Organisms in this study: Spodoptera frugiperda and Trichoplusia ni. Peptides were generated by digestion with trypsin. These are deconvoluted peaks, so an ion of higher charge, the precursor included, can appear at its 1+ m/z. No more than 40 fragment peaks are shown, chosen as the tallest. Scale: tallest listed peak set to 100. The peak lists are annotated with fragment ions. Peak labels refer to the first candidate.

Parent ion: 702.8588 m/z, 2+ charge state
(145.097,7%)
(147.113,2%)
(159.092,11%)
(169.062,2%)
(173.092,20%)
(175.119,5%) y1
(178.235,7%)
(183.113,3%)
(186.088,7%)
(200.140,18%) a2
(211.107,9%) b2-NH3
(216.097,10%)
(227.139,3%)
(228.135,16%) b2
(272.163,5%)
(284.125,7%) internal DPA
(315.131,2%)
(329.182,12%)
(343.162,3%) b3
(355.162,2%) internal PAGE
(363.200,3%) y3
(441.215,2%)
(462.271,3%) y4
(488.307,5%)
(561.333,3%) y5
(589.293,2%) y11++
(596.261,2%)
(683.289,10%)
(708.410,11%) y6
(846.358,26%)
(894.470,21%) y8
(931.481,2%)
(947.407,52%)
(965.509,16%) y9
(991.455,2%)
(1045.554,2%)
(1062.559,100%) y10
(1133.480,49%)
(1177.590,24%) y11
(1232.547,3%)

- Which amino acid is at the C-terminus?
  Arginine, i.e. R.

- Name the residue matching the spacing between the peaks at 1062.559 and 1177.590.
  The separation is 115.031, consistent with aspartate (D) at residue mass 115.027.

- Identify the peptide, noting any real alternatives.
  NLDPAGEFVVSTR
Posterior probability: 99%
Other possibilities: none

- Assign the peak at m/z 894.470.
  The peak at m/z 894.470 is y8: the last 8 residues (GEFVVSTR), charge 1+.

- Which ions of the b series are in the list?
  b2 and b3.

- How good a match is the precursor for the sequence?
  The theoretical value, m/z 702.8595, yields a relative error of -1.0 ppm.